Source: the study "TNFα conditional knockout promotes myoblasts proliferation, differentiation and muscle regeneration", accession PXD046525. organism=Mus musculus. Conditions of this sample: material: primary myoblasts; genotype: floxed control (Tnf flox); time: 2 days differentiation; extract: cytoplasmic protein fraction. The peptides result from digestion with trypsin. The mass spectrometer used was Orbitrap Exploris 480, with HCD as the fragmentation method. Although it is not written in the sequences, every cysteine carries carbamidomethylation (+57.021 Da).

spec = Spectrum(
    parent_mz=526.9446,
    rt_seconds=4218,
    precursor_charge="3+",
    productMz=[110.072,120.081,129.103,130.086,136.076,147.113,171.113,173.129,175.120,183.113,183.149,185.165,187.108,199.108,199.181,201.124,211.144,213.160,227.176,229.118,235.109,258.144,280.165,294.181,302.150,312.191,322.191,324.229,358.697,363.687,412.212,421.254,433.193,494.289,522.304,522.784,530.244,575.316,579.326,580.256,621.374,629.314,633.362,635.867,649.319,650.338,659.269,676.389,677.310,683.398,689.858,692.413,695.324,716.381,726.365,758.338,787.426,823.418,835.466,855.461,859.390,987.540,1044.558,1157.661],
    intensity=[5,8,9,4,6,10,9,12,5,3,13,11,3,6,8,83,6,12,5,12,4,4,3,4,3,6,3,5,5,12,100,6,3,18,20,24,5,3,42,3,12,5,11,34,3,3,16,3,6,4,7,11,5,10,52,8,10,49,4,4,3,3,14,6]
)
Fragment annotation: 175.120 -> y1 +R, 322.191 -> y2 +F, 421.254 -> y3 +V, 522.304 -> y4 +T, 621.374 -> y5 +V, 835.466 -> y7 +DV, 689.858 -> y12^2, 201.124 -> b2 +VT, 859.390 -> b8, 183.113 -> b2-18, 280.165 -> b3-18, 173.129 -> a2, 659.269 -> int(PPEGYD), 120.081 -> immonium F, 136.076 -> immonium Y
Likeliest peptide: VTPPEGYDVVTVFR
Reliability: 0.99
Close rivals: none found
Mods: none | Formula: C73H111N17O22 | Calculated mass: 1577.8090 Da | Precursor error: +1.9 ppm | Share of listed intensity explained: 24% | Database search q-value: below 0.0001 | Order taken from the database: V1-T2, P3-Y7